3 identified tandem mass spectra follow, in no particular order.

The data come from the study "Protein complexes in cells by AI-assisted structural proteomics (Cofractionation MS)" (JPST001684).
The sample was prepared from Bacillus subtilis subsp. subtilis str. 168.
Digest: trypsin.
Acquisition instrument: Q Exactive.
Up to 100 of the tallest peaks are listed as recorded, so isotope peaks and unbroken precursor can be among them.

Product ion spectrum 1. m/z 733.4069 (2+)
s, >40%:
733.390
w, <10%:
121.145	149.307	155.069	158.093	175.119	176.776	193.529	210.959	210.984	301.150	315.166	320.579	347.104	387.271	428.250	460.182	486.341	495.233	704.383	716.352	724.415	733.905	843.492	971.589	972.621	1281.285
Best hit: KGDGHKVEEVLVR
Match probability: 0.99
Runners-up: none
Precursor mass error: -3.8 ppm
Protein match: Pantothenate kinase (coaA, P54556)
Protein positions: 305-317
Neutral mass: 1464.799 Da
Annotated peaks:
175.119 → y1+
387.271 → y3+
843.492 → y7+
495.233 → b5+
971.589 → y8+
158.093 → y1-NH3+
486.341 → y4+
301.150 → b3+
704.383 → b7-H2O+

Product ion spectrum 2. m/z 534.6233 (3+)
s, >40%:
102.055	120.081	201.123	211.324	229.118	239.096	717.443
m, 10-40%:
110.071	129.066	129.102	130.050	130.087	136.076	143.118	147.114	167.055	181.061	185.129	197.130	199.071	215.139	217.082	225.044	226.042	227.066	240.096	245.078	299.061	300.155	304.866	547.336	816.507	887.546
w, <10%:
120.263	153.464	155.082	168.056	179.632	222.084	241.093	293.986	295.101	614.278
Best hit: EDEIDLAVGIMLRK
Match probability: 0.90
Runners-up: none
Precursor mass error: -0.9 ppm
Protein match: Pyrimidine-nucleoside phosphorylase (pdp, P39142)
Protein positions: 369-382
Neutral mass: 1600.848 Da
Annotated peaks:
717.443 → y6+
102.055 → a1+
816.507 → y7+
129.102 → y1-H2O+
547.336 → y4+
147.114 → y1+
300.155 → internal DLA
227.066 → b2-H2O+
245.078 → b2+
130.087 → y1-NH3+
887.546 → y8+
217.082 → a2+

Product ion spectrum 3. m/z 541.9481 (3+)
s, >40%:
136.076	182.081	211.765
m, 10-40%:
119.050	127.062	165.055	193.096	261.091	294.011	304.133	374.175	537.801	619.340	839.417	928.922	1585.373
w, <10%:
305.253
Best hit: MEIINIAGYTEIEK
Match probability: 0.90
Runners-up: none
Precursor mass error: -0.1 ppm
Protein match: Lon protease 1 (lon1, P37945)
Protein positions: 484-497
Neutral mass: 1622.822 Da
Annotated peaks:
136.076 → immonium Y
839.417 → y7+
261.091 → b2+
374.175 → b3+
619.340 → y5+